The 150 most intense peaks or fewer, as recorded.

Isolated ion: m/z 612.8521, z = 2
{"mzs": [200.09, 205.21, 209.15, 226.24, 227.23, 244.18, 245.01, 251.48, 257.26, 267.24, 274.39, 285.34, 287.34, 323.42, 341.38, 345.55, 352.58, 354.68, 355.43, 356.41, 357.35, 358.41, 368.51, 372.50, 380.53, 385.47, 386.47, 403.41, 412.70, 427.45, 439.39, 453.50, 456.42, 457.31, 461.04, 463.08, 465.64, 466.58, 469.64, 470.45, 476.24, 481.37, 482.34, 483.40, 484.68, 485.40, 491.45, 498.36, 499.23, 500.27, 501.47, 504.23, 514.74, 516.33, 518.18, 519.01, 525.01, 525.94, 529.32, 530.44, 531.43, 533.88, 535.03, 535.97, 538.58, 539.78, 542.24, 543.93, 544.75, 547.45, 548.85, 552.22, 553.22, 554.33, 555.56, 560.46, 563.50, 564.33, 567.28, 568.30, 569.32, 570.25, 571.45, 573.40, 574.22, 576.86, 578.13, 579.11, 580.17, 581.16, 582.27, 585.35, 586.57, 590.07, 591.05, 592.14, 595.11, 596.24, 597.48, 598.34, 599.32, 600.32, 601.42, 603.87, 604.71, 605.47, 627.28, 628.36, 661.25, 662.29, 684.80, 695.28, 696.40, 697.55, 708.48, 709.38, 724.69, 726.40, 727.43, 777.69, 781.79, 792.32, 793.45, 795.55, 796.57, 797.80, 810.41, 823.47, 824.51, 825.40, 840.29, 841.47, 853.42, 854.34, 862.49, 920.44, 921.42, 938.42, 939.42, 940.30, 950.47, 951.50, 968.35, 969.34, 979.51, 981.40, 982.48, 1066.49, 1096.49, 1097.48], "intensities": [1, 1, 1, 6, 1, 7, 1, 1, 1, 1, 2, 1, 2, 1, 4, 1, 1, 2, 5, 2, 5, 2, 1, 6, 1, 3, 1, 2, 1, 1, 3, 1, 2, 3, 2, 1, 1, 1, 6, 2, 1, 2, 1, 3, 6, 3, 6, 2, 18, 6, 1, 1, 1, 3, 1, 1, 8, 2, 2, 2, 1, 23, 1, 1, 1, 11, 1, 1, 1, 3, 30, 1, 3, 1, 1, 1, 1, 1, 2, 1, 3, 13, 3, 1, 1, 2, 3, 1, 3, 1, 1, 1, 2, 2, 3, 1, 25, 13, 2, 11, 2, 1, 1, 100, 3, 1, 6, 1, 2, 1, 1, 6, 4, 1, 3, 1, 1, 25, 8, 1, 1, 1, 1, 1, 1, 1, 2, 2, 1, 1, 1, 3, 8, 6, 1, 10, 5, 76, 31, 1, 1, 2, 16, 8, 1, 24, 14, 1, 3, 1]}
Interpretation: SAKPDKPEKPK
Reliability: confident, 99%
Alternatives: none
Modifications: none
Elemental formula: C54H93N15O17
Calculated monoisotopic mass: 1223.6874 Da
Error: +1.8 ppm
Bonds covered: 9 of 10
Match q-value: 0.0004
Source protein: Cytokine-like nuclear factor N-PAC (BEMITA_LOCUS5251, A0A9P0A9U7)
Residues: 126-136
Precursor neutral mass: 1223.690 Da
Fragment annotation: 226.24 y2-H2O, 244.18 y2, 499.23 b5, 500.27 b5 isotope, 525.01 y9-H2O++, 533.88 y9++, 539.78 b10++, 569.32 y10++, 598.34 y5, 603.87 precursor-H2O++, 627.28 b6, 628.36 b6 isotope, 708.48 y6-H2O, 709.38 y6-H2O isotope, 726.40 y6, 727.43 y6 isotope, 841.47 y7, 853.42 b8, 854.34 b8 isotope, 920.44 y8-H2O, 938.42 y8, 939.42 y8 isotope, 981.40 b9, 982.48 b9 isotope

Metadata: The sample was obtained from Bemisia tabaci. Whole-body proteomes of nine laboratory-reared whitefly populations from two cryptic species (MEAM1 and MED) differing in their ability to transmit Tomato yellow leaf curl virus were compared. The aim was to find insect and bacterial symbiont proteins associated with efficient virus transmission, with three biological and three technical replicates per population. Recorded for this sample: material: whole adult insects; medium: cotton seedlings. Proteolysis: trypsin. The instrument in this experiment was LTQ Orbitrap Velos. Fragments were measured at unit resolution, so match them within 0.5 m/z.